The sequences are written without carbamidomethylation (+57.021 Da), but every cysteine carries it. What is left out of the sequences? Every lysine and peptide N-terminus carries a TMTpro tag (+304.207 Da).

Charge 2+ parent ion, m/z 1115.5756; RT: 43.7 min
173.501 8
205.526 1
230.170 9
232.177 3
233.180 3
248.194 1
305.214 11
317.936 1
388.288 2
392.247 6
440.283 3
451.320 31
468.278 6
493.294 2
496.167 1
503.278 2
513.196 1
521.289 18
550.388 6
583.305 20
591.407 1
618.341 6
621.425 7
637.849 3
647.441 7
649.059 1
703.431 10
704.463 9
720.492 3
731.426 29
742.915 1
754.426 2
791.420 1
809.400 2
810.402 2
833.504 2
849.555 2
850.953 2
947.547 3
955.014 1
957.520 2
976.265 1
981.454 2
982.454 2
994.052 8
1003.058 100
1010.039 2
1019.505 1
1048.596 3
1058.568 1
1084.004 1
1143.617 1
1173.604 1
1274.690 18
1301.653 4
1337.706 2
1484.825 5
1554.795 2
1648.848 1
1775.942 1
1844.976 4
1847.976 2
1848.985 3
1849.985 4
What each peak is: y1+ +K 451.320, y2+ +V 550.388, y3+ +A 621.425, y4+ +V 720.492, b1+ +Y 468.278, b2+ +D 583.305, b4+ +PE 809.400, b6+ +GD 981.454, a1+ 440.283, intact tag 305.214, b4+ isotope 810.402, b6+ isotope 982.454
Ranking:
1. YDPEGDNTGEQVAVK, probability 99%
Molecular formula: C84[13C]14H154N20[15N]4O34
Calculated monoisotopic mass: 2229.1410 Da
Bond coverage: 8 of 14
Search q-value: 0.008
Protein: Tyrosine-protein kinase (Jak1, A6JRN2)
Organism: Rattus norvegicus

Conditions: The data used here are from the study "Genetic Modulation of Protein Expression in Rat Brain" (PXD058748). The sample derives from Rattus norvegicus. The sample: material: whole brain. Protease for the digest: trypsin. Setup: Orbitrap Fusion, HCD.